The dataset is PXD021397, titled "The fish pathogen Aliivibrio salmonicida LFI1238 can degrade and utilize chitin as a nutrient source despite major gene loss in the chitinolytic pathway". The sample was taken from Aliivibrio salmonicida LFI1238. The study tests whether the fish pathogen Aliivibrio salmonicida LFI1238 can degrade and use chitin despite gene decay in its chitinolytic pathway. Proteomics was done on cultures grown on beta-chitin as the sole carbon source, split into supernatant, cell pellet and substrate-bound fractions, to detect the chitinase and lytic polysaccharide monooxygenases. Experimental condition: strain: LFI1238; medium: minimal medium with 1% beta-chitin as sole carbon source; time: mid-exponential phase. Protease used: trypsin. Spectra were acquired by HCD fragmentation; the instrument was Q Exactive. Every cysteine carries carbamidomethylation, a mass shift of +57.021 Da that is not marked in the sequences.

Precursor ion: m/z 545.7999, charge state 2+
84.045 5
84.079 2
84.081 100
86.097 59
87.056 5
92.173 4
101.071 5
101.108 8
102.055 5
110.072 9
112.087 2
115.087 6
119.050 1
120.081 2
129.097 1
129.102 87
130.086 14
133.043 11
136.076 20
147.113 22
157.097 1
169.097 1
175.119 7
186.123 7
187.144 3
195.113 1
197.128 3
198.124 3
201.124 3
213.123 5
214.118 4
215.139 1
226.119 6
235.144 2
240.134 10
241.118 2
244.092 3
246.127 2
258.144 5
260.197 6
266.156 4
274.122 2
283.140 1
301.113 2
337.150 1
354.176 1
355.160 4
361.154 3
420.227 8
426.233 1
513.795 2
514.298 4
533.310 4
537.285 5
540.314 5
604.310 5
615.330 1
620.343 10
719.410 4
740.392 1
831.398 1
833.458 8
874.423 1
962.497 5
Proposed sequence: KENVSLCLK (0.99)
PTMs: only the fixed ones; Intensity explained: 74%; Bond coverage: 8 of 8; From protein: Aminotransferase class-V (VSAL_I0445, B6ELR7); Residues: 355-363; Precursor neutral mass: 1089.585 Da
Interpreted peaks:
84.045: immonium E-18
84.081: immonium K-17
86.097: immonium L/I
87.056: immonium N
101.108: a_1
102.055: immonium E
129.102: y_1-18
130.086: y_1-17
133.043: immonium C(cam)
147.113: y_1
240.134: b_2-18
241.118: b_2-17
258.144: b_2
260.197: y_2
354.176: b_3-18
355.160: b_3-17
361.154: int SLC
420.227: y_3
533.310: y_4
537.285: precursor-17(2+)
620.343: y_5
719.410: y_6
831.398: b_7
833.458: y_7
962.497: y_8